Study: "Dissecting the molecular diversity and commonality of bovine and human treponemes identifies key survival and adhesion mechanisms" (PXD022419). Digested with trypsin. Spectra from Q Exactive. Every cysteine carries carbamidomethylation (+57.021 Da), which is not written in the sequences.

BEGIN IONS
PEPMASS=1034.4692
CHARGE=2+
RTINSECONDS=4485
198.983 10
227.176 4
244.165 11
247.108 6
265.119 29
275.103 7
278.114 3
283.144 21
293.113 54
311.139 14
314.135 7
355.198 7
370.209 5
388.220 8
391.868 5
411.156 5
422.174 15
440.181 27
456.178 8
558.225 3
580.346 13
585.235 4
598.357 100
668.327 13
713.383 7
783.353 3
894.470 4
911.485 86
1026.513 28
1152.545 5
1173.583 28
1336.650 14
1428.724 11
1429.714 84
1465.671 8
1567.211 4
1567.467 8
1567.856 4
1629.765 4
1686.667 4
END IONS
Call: EYFYEYFDPTDPLGSPK
Assignment confidence: very strong, 99%
Mods: none | Calculated monoisotopic mass: 2066.9149 Da | Error: +4.3 ppm | Share of listed intensity explained: 72% | Bonds covered: 10 of 16 | Neutral mass: 2066.924 Da | Stretches of unproven order: E1-Y2, Y4-E5, P9-T10, P12-L13, G14-S15, P16-K17
Interpreted peaks:
* 244.165 = y(2)
* 265.119 = a(2)
* 275.103 = b(2)-H2O
* 283.144 = internal-YF-CO
* 293.113 = b(2)
* 311.139 = internal-YF
* 314.135 = internal-DPT
* 355.198 = internal-PLGS
* 370.209 = y(4)-H2O
* 388.220 = y(4)
* 422.174 = b(3)-H2O
* 440.181 = b(3)
* 456.178 = internal-YEY
* 580.346 = y(6)-H2O
* 585.235 = b(4)-H2O
* 598.357 = y(6)
* 713.383 = y(7)
* 911.485 = y(9)
* 1026.513 = y(10)
* 1173.583 = y(11)
* 1336.650 = y(12)